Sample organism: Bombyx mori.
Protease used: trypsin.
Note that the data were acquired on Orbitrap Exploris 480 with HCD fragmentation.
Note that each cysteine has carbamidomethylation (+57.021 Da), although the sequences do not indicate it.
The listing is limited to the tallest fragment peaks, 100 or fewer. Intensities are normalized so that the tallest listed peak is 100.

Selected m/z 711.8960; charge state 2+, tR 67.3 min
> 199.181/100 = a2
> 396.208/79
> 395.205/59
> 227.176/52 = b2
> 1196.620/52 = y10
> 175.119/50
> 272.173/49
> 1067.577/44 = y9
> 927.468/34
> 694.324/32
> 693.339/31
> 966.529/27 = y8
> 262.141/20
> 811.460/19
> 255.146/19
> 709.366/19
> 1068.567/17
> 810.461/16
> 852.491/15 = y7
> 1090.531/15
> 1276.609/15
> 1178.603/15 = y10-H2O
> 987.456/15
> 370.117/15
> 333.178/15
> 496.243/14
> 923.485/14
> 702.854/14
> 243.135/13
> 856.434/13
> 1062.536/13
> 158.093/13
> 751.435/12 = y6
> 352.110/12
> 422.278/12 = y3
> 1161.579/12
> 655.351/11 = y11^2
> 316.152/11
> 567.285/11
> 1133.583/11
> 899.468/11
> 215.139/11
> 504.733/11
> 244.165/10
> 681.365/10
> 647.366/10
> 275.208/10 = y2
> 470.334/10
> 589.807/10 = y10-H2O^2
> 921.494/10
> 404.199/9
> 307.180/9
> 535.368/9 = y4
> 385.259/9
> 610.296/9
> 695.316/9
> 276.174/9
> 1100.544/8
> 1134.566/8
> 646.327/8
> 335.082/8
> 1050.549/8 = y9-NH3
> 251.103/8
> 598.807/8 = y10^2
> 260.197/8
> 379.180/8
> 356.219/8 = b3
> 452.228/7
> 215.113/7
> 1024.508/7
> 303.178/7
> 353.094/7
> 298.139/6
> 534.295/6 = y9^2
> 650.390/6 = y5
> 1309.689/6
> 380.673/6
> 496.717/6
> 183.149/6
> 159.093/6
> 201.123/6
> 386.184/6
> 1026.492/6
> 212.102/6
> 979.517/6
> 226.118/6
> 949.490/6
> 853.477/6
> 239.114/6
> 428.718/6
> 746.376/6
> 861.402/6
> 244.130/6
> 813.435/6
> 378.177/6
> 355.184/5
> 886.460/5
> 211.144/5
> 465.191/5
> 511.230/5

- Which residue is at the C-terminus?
  Residue: lysine (K).

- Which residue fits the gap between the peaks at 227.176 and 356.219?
  A difference of 129.043 is observed; it matches glutamate (E), residue mass 129.043.

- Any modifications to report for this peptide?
  The answer is no.

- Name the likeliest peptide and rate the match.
  * LLETNTTDIFKK - high

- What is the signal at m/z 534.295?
  m/z 534.295 is assigned as y9^2, that is, the last 9 residues (TNTTDIFKK), charge 2+.

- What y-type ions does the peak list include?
  y2, y3, y4, y5, y6, y7, y8, y9, y10 and y11.

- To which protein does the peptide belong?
  Fatty acyl-CoA reductase (A0A8R2AKD1), residues 71 to 82.

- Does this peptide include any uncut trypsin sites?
  1, namely after K11.